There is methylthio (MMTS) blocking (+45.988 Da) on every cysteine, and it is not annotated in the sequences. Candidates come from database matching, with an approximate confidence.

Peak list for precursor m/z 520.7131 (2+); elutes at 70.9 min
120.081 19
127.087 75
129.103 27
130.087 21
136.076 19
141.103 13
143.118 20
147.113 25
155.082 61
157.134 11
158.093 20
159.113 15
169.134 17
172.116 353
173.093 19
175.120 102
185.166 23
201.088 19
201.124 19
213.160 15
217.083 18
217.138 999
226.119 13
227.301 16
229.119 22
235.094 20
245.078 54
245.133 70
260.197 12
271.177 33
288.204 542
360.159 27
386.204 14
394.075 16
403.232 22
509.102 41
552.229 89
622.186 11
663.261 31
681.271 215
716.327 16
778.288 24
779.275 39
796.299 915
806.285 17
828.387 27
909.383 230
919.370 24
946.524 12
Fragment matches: y(1) +R (175.120), y(2) +L (288.204), y(3) +D (403.232), y(4) +C (552.229), y(5) +E (681.271), y(6) +D (796.299), y(7) +I (909.383), b(2) +MI (245.133), b(3) +D (360.159), y(1)-NH3 (158.093), y(2)-NH3 (271.177), y(3)-NH3 (386.204), y(5)-H2O (663.261), y(6)-H2O (778.288), y(6)-NH3 (779.275), a(2) (217.138), int. ID-CO (201.124), int. DE-CO (217.083), int. ID (229.119), int. DE (245.078), int. DEC (394.075), int. DECD (509.102)
Likeliest peptide: MIDECDLR [near certain]
Modifications: only the fixed ones | Chemical formula: C40H69N11O15S3 | Theoretical neutral mass: 1039.4137 Da | Precursor mass error: -1.9 ppm | Explained intensity: 79% | Backbone bonds with an ion: 7 of 7 | From protein: Protein SGT1 homolog B (SGT1B, Q9SUT5) | Order not fixed by the main ion series: none

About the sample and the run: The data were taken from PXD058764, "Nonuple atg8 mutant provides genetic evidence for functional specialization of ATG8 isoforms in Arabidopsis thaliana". The sample analysed here came from Arabidopsis thaliana. The sample: strain: Col-0; material: seedlings, 7-day-old; extract: streptavidin pull-down of biotinylated proteins, on-bead trypsin digest. The digesting enzyme was trypsin. Run on Orbitrap Exploris 480, fragmented with HCD.